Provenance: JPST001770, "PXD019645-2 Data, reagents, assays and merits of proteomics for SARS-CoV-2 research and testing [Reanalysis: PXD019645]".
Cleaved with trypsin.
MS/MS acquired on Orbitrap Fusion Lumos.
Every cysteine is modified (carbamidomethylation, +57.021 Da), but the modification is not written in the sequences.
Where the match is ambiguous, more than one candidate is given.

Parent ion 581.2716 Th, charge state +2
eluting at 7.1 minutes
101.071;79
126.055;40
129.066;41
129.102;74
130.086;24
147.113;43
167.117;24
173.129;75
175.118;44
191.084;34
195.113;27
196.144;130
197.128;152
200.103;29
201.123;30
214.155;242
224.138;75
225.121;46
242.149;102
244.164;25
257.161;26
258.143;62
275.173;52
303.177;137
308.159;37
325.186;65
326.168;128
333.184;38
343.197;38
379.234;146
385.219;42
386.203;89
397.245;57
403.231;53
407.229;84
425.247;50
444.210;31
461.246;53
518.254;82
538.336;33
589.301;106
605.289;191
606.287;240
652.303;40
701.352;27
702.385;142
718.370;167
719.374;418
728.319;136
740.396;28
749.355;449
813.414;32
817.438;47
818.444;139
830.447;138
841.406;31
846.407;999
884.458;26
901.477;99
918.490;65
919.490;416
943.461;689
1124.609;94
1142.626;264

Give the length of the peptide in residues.
Number of residues: 11.

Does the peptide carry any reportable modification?
No, nothing to report.

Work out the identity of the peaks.
ion	m/z
y1+	175.118
y6+	652.303
y7+	749.355
y8+	846.407
y9+	943.461
a2+	191.084

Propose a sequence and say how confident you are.
- MSPPPSGFGER (0.90)
- TPSPSSSDQQK (0.05)
More than one sequence is compatible with the scan.

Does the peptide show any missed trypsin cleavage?
No site was missed.

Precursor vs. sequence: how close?
Taking 581.2715 as the calculated m/z, the error equals +0.2 ppm.

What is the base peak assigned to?
m/z 846.407, ion y8+, the last 8 residues (PPSGFGER), charge 1+.

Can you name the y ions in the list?
y1, y6, y7, y8 and y9.